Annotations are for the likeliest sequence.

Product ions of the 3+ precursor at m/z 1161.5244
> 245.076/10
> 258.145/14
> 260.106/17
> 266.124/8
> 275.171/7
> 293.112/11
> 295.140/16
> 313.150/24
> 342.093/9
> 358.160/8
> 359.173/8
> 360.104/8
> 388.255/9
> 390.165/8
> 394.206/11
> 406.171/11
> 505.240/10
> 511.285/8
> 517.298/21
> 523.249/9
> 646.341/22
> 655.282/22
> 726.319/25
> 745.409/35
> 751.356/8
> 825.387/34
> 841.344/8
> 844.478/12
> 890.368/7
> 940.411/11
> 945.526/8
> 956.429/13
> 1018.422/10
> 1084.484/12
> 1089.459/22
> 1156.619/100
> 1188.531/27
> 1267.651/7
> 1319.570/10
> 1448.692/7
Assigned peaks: 275.171 y2 +QK | 388.255 y3 +L | 517.298 y4 +E | 646.341 y5 +E | 745.409 y6 +V | 844.478 y7 +V | 945.526 y8 +T | 1156.619 y10 +PN | 890.368 b7 | 1018.422 b8 +Q | 1089.459 b9 +A | 1188.531 b10 +V | 1319.570 b11 +M | 258.145 y2-17 | 1267.651 y11-18 | 245.076 internal-ED | 260.106 internal-MQ | 266.124 internal-HQ | 293.112 internal-YE | 295.140 internal-PNT-18 | 313.150 internal-PNT | 342.093 internal-EDD-18 | 358.160 internal-VEE | 359.173 internal-VMQ | 360.104 internal-EDD | 390.165 internal-PYE | 511.285 internal-PNTVV | 655.282 internal-PYEHQ | 726.319 internal-PYEHQA
Candidate peptides: {"TFDPYEHQAVMQVEDDEYEPNTVVEELQK": "90%"}
Mass error: +0.2 ppm
Matched intensity: 79%
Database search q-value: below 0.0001
Protein match: Protein GrpE (grpE, A0A0B6ANH4)
Residues the ladder does not order: T1-H7, Q12-E19, P20-N21, Q28-K29

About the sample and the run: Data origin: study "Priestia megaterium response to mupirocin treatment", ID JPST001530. Species sampled: Priestia megaterium NBRC 15308 = ATCC 14581. Recorded for this sample: strain: NBRC 15308 (ATCC 14581). The proteins were cleaved with trypsin. Mass spectrometer: Q Exactive.